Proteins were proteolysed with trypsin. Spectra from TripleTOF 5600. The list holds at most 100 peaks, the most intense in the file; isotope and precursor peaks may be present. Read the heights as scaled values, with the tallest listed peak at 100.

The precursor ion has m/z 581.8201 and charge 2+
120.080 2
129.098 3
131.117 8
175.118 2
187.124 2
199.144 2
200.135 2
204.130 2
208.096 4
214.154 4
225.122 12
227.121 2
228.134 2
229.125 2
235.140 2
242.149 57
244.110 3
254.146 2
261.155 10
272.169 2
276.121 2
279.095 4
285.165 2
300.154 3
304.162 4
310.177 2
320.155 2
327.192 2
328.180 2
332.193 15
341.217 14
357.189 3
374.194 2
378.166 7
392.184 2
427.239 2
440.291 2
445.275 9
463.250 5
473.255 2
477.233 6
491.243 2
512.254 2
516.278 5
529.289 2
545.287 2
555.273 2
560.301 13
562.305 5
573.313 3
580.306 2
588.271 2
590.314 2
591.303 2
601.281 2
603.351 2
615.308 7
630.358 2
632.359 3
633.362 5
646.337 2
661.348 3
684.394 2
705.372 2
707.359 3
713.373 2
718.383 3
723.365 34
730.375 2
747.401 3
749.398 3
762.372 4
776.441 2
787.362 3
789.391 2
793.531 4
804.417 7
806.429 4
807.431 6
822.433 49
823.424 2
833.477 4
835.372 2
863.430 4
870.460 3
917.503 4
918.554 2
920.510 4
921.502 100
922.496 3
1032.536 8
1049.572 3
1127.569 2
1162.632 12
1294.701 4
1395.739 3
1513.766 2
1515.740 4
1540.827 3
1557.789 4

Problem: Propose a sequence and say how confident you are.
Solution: LQVVYDIAGGK, 99%

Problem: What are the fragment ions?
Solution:
199.144 int(VV)
214.154 a2
225.122 b2-NH3
228.134 int(QV)
242.149 b2
261.155 y3
279.095 int(YD)
300.154 int(DIA)
332.193 y4
341.217 b3
378.166 int(VYD)
440.291 b4
445.275 y5
477.233 int(VVYD)
516.278 y10-H2O(2+)
560.301 y6
573.313 parent-NH3(2+)
603.351 b5
718.383 b6
723.365 y7
804.417 y8-H2O
822.433 y8
921.502 y9
1032.536 y10-NH3
1049.572 y10

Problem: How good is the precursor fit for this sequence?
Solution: The deviation from the calculated m/z of 581.8270 is -11.8 ppm.

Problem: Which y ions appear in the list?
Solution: y3, y4, y5, y6, y7, y8, y9 and y10.

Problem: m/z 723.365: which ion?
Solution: Ion: y7. m/z: 723.365. Corresponds to the last 7 residues (YDIAGGK), charge 1+.